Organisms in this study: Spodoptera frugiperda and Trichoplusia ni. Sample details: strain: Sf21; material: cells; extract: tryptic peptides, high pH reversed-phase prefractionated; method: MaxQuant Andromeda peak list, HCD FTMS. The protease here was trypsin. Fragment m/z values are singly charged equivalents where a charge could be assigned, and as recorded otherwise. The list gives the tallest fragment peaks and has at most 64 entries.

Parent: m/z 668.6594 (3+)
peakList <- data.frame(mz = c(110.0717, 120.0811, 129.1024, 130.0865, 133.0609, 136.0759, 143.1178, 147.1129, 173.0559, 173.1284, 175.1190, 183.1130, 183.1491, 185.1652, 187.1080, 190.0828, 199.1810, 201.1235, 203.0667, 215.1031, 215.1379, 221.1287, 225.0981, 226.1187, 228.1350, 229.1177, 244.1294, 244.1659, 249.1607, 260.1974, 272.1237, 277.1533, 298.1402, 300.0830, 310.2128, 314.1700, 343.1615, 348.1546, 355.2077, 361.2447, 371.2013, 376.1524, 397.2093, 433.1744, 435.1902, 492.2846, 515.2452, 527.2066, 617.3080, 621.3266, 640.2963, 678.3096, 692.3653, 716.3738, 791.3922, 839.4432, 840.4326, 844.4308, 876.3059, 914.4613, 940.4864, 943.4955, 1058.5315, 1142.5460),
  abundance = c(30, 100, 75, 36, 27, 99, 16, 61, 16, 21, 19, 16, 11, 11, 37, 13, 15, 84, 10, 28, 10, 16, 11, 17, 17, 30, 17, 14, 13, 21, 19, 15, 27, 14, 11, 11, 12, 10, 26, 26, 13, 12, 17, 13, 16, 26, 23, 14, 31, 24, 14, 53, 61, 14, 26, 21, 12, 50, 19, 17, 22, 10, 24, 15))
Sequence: DKN[+0.9840]GVYLASDTFAEMTLK, probability 95%
Precursor mass error: +0.3 ppm | Explained intensity: 53% | Residues the ladder does not order: D1-K2, N3-V5, S9-D10
Peak labels: y1 = 147.1129; y2 = 260.1974; y3 = 361.2447; y4 = 492.2846; y5 = 621.3266; y6 = 692.3653; y7 = 839.4432; y8 = 940.4864; y10 = 1142.5460; b2 = 244.1294; b5 = 515.2452; b6 = 678.3096; b7 = 791.3922; y1-H2O = 129.1024; y1-NH3 = 130.0865; b2-H2O = 226.1187; internal N[+0.9840]G = 173.0559; internal SD = 203.0667; internal TL = 215.1379; internal YL-CO = 249.1607; internal N[+0.9840]GV = 272.1237; internal YL = 277.1533; internal FAE = 348.1546; internal AEMT = 433.1744; internal N[+0.9840]GVY = 435.1902; imm(F) = 120.0811; imm(Y) = 136.0759